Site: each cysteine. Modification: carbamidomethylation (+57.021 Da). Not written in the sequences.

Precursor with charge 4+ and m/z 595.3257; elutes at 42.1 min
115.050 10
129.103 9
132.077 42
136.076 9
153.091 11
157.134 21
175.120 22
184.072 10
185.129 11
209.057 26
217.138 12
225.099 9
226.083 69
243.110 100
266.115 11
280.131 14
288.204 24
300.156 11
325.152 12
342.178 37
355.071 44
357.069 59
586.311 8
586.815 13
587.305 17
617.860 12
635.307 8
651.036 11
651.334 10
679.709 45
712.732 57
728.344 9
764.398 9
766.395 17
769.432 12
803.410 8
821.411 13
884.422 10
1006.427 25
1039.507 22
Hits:
- NQVSYVRPAEPAFLARFKER | 60%
Observed mass: 2377.274 Da
Fragment ions: immonium Y (136.076), internal LA-CO (157.134), y1 (175.120), internal LA (185.129), b2-H2O (225.099), b2-NH3 (226.083), b2 (243.110), b3-NH3 (325.152), b3 (342.178), y10(2+) (617.860), y17(3+) (679.709), y18(3+) (712.732)

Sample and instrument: The sample material stems from Homo sapiens. The peptides come from proteins digested with trypsin. Fragmented using HCD.